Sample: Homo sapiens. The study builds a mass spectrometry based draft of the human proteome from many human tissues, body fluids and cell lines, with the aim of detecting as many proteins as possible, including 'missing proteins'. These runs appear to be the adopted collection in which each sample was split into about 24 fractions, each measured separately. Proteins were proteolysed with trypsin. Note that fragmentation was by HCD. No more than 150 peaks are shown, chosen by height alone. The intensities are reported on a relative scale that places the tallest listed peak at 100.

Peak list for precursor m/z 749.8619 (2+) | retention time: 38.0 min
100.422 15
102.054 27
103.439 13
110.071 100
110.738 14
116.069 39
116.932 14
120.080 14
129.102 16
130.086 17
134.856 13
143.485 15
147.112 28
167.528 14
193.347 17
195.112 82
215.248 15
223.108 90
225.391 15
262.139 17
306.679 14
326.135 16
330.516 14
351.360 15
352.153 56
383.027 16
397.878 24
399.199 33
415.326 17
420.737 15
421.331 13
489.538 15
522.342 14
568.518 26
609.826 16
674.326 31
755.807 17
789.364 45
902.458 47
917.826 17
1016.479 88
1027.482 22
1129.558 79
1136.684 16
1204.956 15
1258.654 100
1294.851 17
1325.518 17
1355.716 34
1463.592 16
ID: [Acetyl]-TPELNLDQFHDK
Confidence: firm
Also possible: n/a
PTMs: acetylation on the N-terminus | Monoisotopic mass: 1497.7100 Da | Precursor error: -0.5 ppm | Bonds covered: 6 of 11 | From protein: Calnexin (CANX, P27824) | Residues: 171-182 | Neutral mass: 1497.709 Da | Order not shown by the fragments: T1-E3, N5-D7, Q8-F9
Assigned peaks: 102.054 immonium E | 110.071 immonium H | 116.069 a1+ | 120.080 immonium F | 129.102 y1-H2O+ | 130.086 y1-NH3+ | 147.112 y1+ | 223.108 b2-H2O+ | 262.139 y2+ | 352.153 b3-H2O+ | 399.199 y3+ | 674.326 y5+ | 1016.479 y8+ | 1129.558 y9+